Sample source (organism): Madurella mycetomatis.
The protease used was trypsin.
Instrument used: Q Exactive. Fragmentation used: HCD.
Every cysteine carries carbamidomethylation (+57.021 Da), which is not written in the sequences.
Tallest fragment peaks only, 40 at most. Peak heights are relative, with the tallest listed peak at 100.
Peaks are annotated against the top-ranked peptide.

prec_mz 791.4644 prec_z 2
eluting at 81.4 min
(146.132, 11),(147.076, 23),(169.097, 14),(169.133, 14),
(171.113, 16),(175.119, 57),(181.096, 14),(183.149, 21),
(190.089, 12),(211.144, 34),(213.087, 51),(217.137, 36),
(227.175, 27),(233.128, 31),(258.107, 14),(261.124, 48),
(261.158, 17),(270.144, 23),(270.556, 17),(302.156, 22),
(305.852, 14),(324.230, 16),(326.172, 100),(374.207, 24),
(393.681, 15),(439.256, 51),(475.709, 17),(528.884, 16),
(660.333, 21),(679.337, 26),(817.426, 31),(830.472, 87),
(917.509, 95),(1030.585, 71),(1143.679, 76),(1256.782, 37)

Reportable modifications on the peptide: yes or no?
No modifications to list.

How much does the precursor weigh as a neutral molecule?
Taking the proton mass 1.00728 off the m/z and then multiplying by 2 gives 1580.914 Da.

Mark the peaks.
175.119 (y1+), 830.472 (y8+), 917.509 (y9+), 1030.585 (y10+), 1143.679 (y11+), 213.087 (b2+), 326.172 (b3+), 439.256 (b4+), 183.149 (int PI-CO), 211.144 (int PI), 227.175 (int II), 324.230 (int PII)

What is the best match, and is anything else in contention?
- DPIILLSPSASSLLR: very high

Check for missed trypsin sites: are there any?
No missed sites.

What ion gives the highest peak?
The identity of the m/z 326.172 peak is b3+: the first 3 residues (DPI), charge 1+.